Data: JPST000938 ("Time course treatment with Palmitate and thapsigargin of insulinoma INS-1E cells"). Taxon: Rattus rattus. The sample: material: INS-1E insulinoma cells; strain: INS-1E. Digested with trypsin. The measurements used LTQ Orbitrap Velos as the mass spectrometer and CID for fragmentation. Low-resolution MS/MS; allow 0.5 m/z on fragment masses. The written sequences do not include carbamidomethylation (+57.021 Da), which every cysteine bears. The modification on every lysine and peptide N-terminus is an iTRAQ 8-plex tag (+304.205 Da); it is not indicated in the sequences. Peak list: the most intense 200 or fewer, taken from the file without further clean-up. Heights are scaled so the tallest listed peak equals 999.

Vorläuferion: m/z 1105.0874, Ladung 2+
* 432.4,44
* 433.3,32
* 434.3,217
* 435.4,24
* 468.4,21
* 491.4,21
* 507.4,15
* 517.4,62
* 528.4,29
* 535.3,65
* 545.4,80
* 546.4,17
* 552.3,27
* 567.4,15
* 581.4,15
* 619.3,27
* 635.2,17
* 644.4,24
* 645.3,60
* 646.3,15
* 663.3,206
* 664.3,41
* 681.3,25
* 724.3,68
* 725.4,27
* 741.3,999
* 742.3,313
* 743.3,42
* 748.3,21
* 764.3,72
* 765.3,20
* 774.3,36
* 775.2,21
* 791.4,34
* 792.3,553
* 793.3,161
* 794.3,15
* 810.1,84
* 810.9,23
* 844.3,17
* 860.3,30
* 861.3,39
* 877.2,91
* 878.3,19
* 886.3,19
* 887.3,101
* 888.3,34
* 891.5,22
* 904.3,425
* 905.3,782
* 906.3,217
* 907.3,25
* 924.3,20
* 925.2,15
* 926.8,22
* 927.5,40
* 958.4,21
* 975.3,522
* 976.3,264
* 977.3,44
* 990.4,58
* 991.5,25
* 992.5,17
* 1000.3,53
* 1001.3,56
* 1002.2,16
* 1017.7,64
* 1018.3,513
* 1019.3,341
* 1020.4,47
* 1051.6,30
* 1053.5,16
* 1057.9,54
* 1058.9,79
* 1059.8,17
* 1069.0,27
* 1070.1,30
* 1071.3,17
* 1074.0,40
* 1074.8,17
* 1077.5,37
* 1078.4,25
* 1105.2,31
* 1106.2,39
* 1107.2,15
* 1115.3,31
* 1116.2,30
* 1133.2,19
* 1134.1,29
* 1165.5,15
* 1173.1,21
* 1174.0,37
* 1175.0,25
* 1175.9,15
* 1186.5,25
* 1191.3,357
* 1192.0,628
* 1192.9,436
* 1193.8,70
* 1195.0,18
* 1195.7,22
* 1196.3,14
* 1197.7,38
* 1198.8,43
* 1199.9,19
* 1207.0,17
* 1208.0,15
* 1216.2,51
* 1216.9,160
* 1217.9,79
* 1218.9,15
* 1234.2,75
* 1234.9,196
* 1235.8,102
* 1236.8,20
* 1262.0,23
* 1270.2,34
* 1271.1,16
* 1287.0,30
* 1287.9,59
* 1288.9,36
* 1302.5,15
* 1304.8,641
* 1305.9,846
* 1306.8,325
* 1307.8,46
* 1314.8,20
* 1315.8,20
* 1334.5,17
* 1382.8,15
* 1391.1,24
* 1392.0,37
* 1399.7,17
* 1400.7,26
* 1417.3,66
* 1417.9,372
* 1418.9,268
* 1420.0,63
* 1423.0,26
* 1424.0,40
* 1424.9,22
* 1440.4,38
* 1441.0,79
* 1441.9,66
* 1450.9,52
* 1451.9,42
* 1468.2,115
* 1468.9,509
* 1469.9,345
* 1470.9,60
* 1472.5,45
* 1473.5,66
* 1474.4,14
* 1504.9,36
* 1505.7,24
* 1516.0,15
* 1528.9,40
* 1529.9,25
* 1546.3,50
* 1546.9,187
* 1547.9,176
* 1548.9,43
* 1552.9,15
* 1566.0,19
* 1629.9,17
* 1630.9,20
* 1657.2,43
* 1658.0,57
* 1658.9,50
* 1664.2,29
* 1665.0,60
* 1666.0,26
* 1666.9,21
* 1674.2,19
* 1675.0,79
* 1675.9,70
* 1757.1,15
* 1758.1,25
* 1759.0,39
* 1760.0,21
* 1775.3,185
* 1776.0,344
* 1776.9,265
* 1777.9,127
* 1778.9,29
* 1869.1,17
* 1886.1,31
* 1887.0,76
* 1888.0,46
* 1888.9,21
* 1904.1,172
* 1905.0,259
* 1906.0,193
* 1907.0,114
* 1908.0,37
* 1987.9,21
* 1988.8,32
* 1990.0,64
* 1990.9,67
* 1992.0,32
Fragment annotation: 545.4 [y4+] | 644.4 [y5+ +V] | 741.3 [y6+ +P] | 904.3 [y7+ +Y] | 975.3 [y8+ +A] | 1191.3 [y10+ +SE] | 1304.8 [y11+ +L] | 1417.9 [y12+ +L] | 1546.9 [y13+ +E] | 1776.0 [y15+ +TQ] | 434.3 [b1+ +E] | 535.3 [b2+ +T] | 663.3 [b3+ +Q] | 792.3 [b4+ +E] | 905.3 [b5+ +L] | 1018.3 [b6+ +L] | 1305.9 [b9+ +SEA] | 1468.9 [b10+ +Y] | 724.3 [y6-NH3+] | 1400.7 [y12-NH3+] | 517.4 [b2-H2O+] | 645.3 [b3-H2O+] | 764.3 [a4+] | 1077.5 [a7+] | 887.3 [b5-H2O+ or y7-NH3+] | 435.4 [b1+ isotope] | 546.4 [y4+ isotope] | 664.3 [b3+ isotope] | 725.4 [y6-NH3+ isotope] | 742.3 [y6+ isotope] | 793.3 [b4+ isotope] | 906.3 [b5+ isotope] | 976.3 [y8+ isotope] | 1019.3 [b6+ isotope] | 1306.8 [b9+ isotope] | 1418.9 [y12+ isotope] | 1469.9 [b10+ isotope] | 1547.9 [y13+ isotope] | 1776.9 [y15+ isotope]
First choice: ETQELLSEAYPVLEQR (confidence 99%)
PTMs: only the fixed ones
Monoisotopic mass: 2208.1581 Da
Error: +1.0 ppm
Intensity explained: 59%
Neutral mass: 2208.160 Da
Order not fixed by the main ion series: S7-E8, L13-R16